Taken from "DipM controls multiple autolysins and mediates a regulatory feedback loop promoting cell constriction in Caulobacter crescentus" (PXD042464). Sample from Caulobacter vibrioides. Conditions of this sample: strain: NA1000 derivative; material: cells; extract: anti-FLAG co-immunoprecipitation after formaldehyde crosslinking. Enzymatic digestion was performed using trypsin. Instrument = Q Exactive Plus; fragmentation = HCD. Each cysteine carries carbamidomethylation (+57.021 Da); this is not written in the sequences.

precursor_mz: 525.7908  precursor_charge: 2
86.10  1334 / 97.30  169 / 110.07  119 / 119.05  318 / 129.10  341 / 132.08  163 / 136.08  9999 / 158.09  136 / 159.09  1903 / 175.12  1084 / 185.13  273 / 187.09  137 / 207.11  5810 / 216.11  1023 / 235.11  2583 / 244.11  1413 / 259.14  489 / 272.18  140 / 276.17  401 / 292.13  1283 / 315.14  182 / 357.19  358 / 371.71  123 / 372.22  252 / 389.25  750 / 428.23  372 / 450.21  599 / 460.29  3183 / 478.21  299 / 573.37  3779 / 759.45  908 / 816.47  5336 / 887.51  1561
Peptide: YAGWIALTR [confident]
PTMs: none
Molecular formula: C50H75N13O12
Calculated monoisotopic mass: 1049.5658 Da
Matched intensity: 97%
Backbone bonds with an ion: 8 of 8
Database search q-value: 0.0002
Cleavage: one end was not made by the enzyme
Order taken from the database: none
Fragment assignments:
175.12 y1
276.17 y2
389.25 y3
460.29 y4
573.37 y5
759.45 y6
816.47 y7
887.51 y8
235.11 b2
292.13 b3
478.21 b4
158.09 y1-NH3
259.14 y2-NH3
372.22 y3-NH3
371.71 y6-NH3 2+
207.11 a2
450.21 a4
185.13 internal IA
216.11 internal GW-CO
244.11 internal GW
315.14 internal AGW
357.19 internal GWI
428.23 internal AGWI
86.10 immonium L/I
136.08 immonium Y
159.09 immonium W